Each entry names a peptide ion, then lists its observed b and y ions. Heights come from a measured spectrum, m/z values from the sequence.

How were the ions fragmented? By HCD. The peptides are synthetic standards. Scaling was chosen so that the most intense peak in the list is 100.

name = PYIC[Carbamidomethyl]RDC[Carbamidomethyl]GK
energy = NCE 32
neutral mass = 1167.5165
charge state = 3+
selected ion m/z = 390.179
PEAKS
147.11:17.0% "y1+",
204.13:17.0% "y2+",
261.12:20.0% "b2+",
364.16:33.0% "y3+",
398.17:31.0% "y6++",
403.19:2.0% "b6++",
454.71:67.0% "y7++",
479.19:9.0% "y4+",
536.24:67.0% "y8++",
635.29:12.0% "y5+",
795.32:100.0% "y6+",
908.41:23.0% "y7+"

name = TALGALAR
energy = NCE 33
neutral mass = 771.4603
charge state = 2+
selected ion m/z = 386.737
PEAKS
173.09:40.0% "b2+",
175.12:45.0% "y1+",
246.16:5.0% "y2+",
286.18:1.0% "b3+",
300.70:2.0% "y6++",
359.24:7.0% "y3+",
430.28:12.0% "y4+",
487.30:100.0% "y5+",
600.38:77.0% "y6+",
671.42:11.0% "y7+"

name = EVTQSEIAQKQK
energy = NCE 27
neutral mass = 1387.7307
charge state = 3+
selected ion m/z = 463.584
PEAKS
147.11:3.0% "y1+",
229.12:6.0% "b2+",
275.17:3.0% "y2+",
301.68:4.0% "y5++",
330.17:2.0% "b3+",
358.23:8.0% "y6++",
403.27:4.0% "y3+",
422.75:5.0% "y7++",
466.26:74.0% "y8++",
530.29:31.0% "y9++",
531.32:5.0% "y4+",
580.82:100.0% "y10++",
602.36:14.0% "y5+",
630.35:4.0% "y11++",
715.45:8.0% "y6+",
844.49:3.0% "y7+",
931.52:12.0% "y8+"

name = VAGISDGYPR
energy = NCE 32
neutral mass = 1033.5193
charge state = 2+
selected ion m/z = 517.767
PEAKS
171.11:36.0% "b2+",
175.12:2.0% "y1+",
228.13:41.0% "b3+",
272.17:9.0% "y2+",
341.22:3.0% "b4+",
435.24:2.0% "y3+",
468.23:1.0% "y9++",
492.26:45.0% "y4+",
607.28:17.0% "y5+",
694.32:100.0% "y6+",
807.40:9.0% "y7+",
864.42:82.0% "y8+",
935.46:32.0% "y9+"

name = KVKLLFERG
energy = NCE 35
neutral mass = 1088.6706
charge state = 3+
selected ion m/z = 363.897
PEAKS
228.17:11.0% "b2+",
232.14:14.0% "y2+",
254.63:5.0% "y4++",
356.27:3.0% "b3+",
361.18:41.0% "y3+",
431.76:10.0% "y7++",
469.35:3.0% "b4+",
481.30:3.0% "y8++",
508.25:100.0% "y4+",
621.34:30.0% "y5+",
734.42:28.0% "y6+",
862.51:2.0% "y7+"

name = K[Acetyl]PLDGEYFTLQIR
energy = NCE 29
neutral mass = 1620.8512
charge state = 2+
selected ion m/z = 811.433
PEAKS
175.12:10.0% "y1+",
268.17:26.0% "b2+",
288.20:7.0% "y2+",
381.25:55.0% "b3+",
416.26:12.0% "y3+",
496.28:31.0% "b4+",
529.35:9.0% "y4+",
553.30:5.0% "b5+",
630.39:20.0% "y5+",
677.85:3.0% "y11++",
682.34:11.0% "b6+",
726.38:100.0% "y12++",
777.46:31.0% "y6+",
845.40:5.0% "b7+",
940.53:41.0% "y7+",
992.47:4.0% "b8+",
1069.57:13.0% "y8+",
1093.52:2.0% "b9+",
1126.59:59.0% "y9+",
1206.60:2.0% "b10+",
1241.62:70.0% "y10+",
1334.66:2.0% "b11+",
1354.70:42.0% "y11+",
1447.75:1.0% "b12+",
1451.75:30.0% "y12+"

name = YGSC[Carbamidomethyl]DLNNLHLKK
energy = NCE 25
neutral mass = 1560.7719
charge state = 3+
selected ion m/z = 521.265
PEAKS
147.11:4.0% "y1+",
221.09:17.0% "b2+",
275.21:3.0% "y2+",
308.12:3.0% "b3+",
376.74:1.0% "y6++",
388.29:3.0% "y3+",
433.76:3.0% "y7++",
490.31:9.0% "y8++",
525.35:5.0% "y4+",
547.82:10.0% "y9++",
583.18:3.0% "b5+",
587.75:2.0% "b10++",
627.83:18.0% "y10++",
638.43:2.0% "y5+",
671.35:53.0% "y11++",
699.86:100.0% "y12++",
708.34:4.0% "b12++",
752.48:2.0% "y6+",
866.52:2.0% "y7+"

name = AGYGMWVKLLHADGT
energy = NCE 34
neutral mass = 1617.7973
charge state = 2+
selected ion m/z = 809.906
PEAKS
120.07:17.0% "y1+",
129.07:7.0% "b2+",
177.09:11.0% "y2+",
292.13:12.0% "b3+",
349.15:45.0% "b4+",
363.15:34.0% "y4+",
480.19:19.0% "b5+",
500.21:100.0% "y5+",
570.31:12.0% "y10++",
613.29:26.0% "y6+",
628.83:16.0% "b11++",
664.35:20.0% "b12++",
666.27:31.0% "b6+",
721.87:13.0% "b13++",
726.38:23.0% "y7+",
750.38:14.0% "b14++",
765.34:20.0% "b7+",
854.47:59.0% "y8+",
953.54:40.0% "y9+",
1006.52:31.0% "b9+",
1119.60:41.0% "b10+",
1139.62:35.0% "y10+"

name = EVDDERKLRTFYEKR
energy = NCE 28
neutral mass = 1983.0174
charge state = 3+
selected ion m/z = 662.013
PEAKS
175.12:62.9% "y1+",
303.21:100.0% "y2+",
571.30:11.1% "b9++",
620.86:7.4% "y9++",
776.89:7.4% "b12++",
841.41:85.2% "b13++",
843.44:14.8% "y6+",
905.46:44.4% "b14++"

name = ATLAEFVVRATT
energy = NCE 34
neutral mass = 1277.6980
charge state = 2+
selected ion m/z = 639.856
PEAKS
120.07:6.0% "y1+",
173.09:35.0% "b2+",
221.11:6.0% "y2+",
286.18:29.0% "b3+",
357.21:18.0% "b4+",
448.25:32.0% "y4+",
486.26:6.0% "b5+",
494.28:2.0% "b9++",
547.32:46.0% "y5+",
633.32:2.0% "b6+",
646.39:55.0% "y6+",
793.46:100.0% "y7+",
922.50:87.0% "y8+",
987.56:10.0% "b9+",
993.54:87.0% "y9+",
1058.60:5.0% "b10+",
1106.62:22.0% "y10+"